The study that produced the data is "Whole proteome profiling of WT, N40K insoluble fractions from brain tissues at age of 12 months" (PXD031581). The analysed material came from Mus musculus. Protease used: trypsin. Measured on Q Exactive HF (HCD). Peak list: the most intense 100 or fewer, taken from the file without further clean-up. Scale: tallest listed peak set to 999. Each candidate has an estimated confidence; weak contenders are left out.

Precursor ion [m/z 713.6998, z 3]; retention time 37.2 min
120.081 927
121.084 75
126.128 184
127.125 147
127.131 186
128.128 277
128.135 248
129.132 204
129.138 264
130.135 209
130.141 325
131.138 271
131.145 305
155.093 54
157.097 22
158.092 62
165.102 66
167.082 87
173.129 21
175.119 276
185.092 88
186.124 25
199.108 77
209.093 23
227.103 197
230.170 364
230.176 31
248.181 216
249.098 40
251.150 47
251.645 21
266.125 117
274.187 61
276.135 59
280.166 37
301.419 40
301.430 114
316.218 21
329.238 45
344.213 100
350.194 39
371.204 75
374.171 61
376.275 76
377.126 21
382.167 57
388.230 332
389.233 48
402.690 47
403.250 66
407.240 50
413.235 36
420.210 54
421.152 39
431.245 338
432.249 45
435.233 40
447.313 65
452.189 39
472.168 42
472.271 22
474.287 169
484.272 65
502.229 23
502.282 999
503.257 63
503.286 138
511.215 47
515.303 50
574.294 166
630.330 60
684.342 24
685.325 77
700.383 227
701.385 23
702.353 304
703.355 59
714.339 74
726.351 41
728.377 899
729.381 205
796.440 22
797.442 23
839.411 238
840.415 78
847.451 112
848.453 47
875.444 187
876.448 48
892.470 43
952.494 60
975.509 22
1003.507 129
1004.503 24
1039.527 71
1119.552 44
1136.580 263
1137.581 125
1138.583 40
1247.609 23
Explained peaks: b3 502.282, immonium F 120.081, b5 728.377, intact tag 230.170, b2 431.245, y3 388.230, reporter ion 130.141, reporter ion 131.145, y6 702.353, reporter ion 128.128, y1 175.119, reporter ion 131.138, reporter ion 129.138, y10 1136.580, reporter ion 128.135, y7 839.411, a5 700.383, reporter ion 130.135, b5 M+1 729.381, reporter ion 129.132, internal PE 227.103, b6 875.444, reporter ion 127.131, reporter ion 126.128, a3 474.287, y5 574.294, reporter ion 127.125, b3 M+1 503.286, b7 1003.507, y10 M+1 1137.581, internal HQ 266.125, a6 847.451, b1 344.213, internal PS 185.092, internal PS-H2O 167.082, y7 M+1 840.415, y6-NH3 685.325, internal PE-CO 199.108, immonium F M+1 121.084, y3-NH3 371.204, y9 1039.527, a2 403.250, b3-H2O 484.272, y4 503.257, y1-NH3 158.092, internal PEF 374.171, y2 274.187, y8 952.494, internal FQ 276.135, y6 M+1 703.355, y7^2+ 420.210, b6 M+1 876.448, y3 M+1 389.233, internal LH 251.150, a6 M+1 848.453, b2 M+1 432.249, y10-NH3 1119.552, internal PSLH 435.233, y10 M+2 1138.583, internal HQAD 452.189, b2-H2O 413.235, y6-H2O 684.342, b7 M+1 1004.503, a5 M+1 701.385, internal PE-H2O 209.093, internal PEFQ 502.229, y11-NH3 1247.609, a7 975.509, internal PS-CO 157.097, a1 316.218
Candidate sequences: {"[TMT6plex]-NSAPEFQPSLHQADNVR": 0.99}
PTMs: a TMT 6/10/11-plex tag on the N-terminus
Precursor error: +3.2 ppm
Explained intensity: 88%
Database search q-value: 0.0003
Organism: Mus musculus